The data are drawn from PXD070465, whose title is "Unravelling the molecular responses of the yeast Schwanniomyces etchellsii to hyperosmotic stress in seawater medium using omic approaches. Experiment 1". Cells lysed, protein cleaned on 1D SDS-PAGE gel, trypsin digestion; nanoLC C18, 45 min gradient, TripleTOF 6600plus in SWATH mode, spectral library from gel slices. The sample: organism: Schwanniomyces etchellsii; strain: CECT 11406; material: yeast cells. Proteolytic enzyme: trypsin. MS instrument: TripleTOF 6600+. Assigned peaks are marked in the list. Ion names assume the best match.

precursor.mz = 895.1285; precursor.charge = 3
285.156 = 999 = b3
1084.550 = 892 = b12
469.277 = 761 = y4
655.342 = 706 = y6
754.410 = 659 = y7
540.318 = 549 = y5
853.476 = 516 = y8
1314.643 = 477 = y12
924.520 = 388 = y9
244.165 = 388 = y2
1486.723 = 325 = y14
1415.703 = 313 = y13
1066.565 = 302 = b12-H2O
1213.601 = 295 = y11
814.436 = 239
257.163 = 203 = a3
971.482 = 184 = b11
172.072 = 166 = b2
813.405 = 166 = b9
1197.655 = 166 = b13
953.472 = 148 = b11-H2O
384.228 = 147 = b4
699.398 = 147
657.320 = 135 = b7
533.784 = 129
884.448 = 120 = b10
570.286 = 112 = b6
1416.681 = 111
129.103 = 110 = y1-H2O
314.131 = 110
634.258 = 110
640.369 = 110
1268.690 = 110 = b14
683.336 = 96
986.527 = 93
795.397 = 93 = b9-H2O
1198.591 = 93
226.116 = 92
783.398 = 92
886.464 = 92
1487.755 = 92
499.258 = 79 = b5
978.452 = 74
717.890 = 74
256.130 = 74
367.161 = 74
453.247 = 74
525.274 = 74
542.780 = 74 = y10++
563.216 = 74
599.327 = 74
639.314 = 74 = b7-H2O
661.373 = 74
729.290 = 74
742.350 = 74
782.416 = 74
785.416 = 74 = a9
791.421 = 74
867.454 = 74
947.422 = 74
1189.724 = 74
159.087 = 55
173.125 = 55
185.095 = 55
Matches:
#1 NGLVDASGVASLLATTEC[+57.0215]AVVDAPQPK (high)
Modified residues: carbamidomethylation on C18; Mass error: +3.8 ppm; Explained intensity: 77%; Bond coverage: 22 of 26; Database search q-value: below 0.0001; Neutral mass: 2682.364 Da; Residues whose order the peaks leave open: N1-G2, G8-V9, P24-Q25, P26-K27